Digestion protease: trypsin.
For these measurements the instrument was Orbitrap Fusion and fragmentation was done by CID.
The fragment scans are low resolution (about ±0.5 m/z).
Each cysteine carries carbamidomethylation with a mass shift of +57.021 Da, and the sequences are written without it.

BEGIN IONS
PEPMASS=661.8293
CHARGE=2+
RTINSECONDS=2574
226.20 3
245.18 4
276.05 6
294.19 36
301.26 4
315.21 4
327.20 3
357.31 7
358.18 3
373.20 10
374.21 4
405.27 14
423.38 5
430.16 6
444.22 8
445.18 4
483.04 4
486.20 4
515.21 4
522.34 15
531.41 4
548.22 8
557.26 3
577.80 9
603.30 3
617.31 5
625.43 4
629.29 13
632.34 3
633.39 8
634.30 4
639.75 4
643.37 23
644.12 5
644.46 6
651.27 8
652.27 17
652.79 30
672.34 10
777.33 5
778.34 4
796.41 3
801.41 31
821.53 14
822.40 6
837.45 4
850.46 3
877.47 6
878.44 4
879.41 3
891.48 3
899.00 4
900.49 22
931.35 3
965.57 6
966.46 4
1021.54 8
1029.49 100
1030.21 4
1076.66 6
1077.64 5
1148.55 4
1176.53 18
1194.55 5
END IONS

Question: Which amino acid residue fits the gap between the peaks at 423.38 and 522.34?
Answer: Taking the difference yields 98.96, in agreement with valine (V), residue mass 99.07.

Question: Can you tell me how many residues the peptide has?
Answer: Number of residues: 11.

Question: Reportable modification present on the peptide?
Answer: No modifications to list.

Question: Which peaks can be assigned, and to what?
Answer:
* 1029.49 = b9
* 294.19 = y2
* 801.41 = b7
* 652.79 = precursor-H2O^2
* 900.49 = b8
* 1176.53 = b10
* 522.34 = y4
* 405.27 = y3-H2O
* 672.34 = b6
* 651.27 = y5
* 633.39 = y5-H2O
* 357.31 = b3
* 423.38 = y3
* 486.20 = b4
* 1148.55 = a10
* 837.45 = y7

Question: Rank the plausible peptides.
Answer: SLREGEEVEFK
Reliability: 99%

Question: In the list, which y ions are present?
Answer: y2, y3, y4, y5 and y7.